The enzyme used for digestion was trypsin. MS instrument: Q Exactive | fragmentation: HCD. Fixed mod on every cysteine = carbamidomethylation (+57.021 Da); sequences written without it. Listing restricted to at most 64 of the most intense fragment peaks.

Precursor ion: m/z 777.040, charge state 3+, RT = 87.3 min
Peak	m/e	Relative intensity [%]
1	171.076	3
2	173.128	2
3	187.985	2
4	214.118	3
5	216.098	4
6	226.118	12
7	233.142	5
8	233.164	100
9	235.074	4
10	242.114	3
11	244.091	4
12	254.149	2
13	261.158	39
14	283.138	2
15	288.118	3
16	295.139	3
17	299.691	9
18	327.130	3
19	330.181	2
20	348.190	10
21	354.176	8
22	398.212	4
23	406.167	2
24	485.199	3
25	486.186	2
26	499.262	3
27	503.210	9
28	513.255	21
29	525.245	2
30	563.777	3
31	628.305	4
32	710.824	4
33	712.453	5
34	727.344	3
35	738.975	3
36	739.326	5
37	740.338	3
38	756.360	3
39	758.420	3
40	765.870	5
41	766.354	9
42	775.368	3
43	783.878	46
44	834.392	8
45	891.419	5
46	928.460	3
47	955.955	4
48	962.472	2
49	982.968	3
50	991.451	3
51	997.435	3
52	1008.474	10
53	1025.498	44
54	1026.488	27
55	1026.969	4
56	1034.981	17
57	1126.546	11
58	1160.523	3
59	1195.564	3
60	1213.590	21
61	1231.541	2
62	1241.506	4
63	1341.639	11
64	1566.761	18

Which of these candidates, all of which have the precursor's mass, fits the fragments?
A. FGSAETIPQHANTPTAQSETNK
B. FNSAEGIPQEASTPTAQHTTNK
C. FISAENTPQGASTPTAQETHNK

Candidate C: FISAENTPQGASTPTAQETHNK.

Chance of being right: 99%
What each peak is:
  398.21 y3
  499.26 y4
  628.31 y5
  756.36 y6
  928.46 y8
  1025.50 y9
  513.26 y9^2+
  1126.55 y10
  563.78 y10^2+
  1213.59 y11
  1341.64 y13
  1566.76 y15
  783.88 y15^2+
  834.39 y16^2+
  891.42 y17^2+
  955.96 y18^2+
  991.45 y19^2+
  261.16 b2
  348.19 b3
  1034.98 b20^2+
  739.33 y6-NH3
  1008.47 y9-NH3
  1195.56 y11-H2O
  775.37 y15-NH3^2+
  982.97 y19-NH3^2+
  330.18 b3-H2O
  233.16 a2
  216.10 internal NT
  226.12 internal PQ
  244.09 internal EN
  283.14 internal PQG
  288.12 internal SAE
  354.18 internal PQGA